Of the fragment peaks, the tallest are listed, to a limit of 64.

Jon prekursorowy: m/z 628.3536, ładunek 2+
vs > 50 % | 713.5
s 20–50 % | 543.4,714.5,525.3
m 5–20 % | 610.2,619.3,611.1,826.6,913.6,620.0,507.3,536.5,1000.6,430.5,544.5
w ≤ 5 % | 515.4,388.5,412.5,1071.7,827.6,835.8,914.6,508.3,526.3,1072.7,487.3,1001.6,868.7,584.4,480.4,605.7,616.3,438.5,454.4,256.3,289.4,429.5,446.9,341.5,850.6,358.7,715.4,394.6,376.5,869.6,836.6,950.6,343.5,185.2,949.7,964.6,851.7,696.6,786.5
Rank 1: IAASSLPEVVNR
Confidence: 0.99
Could also be: none in contention
Modified residues: none
Calculated mass: 1254.6932 Da
Cleavages seen: 9 of 11
Protein: Cation or drug efflux system protein (slr0369, Q55584)
Position in protein: 117-128
Protein's organism: Synechocystis sp.
Neutral mass: 1254.693 Da
Peptide ends: one end was not made by the enzyme
Residues the ladder does not order: I1-A2, N11-R12
Peak annotations: 289.4: y2; 487.3: y4; 616.3: y5; 713.5: y6; 826.6: y7; 913.6: y8; 1000.6: y9; 1071.7: y10; 536.5: y10++; 256.3: b3; 543.4: b6; 868.7: b9; 525.3: b6-H2O; 850.6: b9-H2O; 515.4: a6; 619.3: p-H2O++; 526.3: b6-H2O 13C; 544.5: b6 13C; 714.5: y6 13C; 827.6: y7 13C; 851.7: b9-H2O 13C; 869.6: b9 13C; 914.6: y8 13C; 1001.6: y9 13C; 1072.7: y10 13C

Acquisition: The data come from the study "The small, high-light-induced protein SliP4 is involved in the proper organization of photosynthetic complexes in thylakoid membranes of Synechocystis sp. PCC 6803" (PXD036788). Taxonomy: Synechocystis sp. PCC 6803. The enzyme used for digestion was trypsin. Instrument for these spectra: LTQ Orbitrap Velos. Fragment masses are of low resolution, good to about 0.5 m/z.